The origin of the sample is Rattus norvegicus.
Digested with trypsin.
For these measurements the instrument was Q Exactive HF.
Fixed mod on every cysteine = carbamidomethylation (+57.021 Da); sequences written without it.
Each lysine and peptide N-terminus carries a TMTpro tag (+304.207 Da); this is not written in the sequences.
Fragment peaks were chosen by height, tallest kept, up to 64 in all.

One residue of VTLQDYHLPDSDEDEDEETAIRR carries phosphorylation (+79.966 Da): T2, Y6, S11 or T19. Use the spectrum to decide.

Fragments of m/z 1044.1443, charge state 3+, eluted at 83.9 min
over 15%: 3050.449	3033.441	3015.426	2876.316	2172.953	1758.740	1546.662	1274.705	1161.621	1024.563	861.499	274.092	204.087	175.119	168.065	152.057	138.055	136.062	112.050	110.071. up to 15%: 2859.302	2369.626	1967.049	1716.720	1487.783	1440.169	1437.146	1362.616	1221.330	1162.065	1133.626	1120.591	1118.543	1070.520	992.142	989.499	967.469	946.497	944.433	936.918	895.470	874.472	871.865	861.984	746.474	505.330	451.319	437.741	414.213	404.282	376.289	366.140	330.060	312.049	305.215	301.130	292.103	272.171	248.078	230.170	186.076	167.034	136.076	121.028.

Assigned site S11: VTLQDYHLPDS[Phospho]DEDEDEETAIRR. The modification must be on S11, not on Y6, to fit b6 at 1024.563, b7 at 1161.621 and b8 at 1274.705. The signal assigned to y7 at 874.472, y9 at 1118.543 and y11 at 1362.616 is compatible with S11 and not with T19. For b5 at 861.499, b6 at 1024.563 and b7 at 1161.621, S11 gives a match and placement on T2 gives none.

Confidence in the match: secure, 99%
Annotation: 110.071 = imm(H) | 136.076 = imm(Y) | 175.119 = y1 | 305.215 = cleaved tag | 376.289 = a1 | 404.282 = b1 | 414.213 = int(YHL) | 437.741 = y7²⁺ | 505.330 = b2 | 746.474 = b4 | 861.499 = b5 | 874.472 = y7 | 989.499 = y8 | 1024.563 = b6 | 1118.543 = y9 | 1133.626 = a7 | 1161.621 = b7 | 1274.705 = b8 | 1362.616 = y11 | 1546.662 = y13-H3PO4 | 1758.740 = y15-H3PO4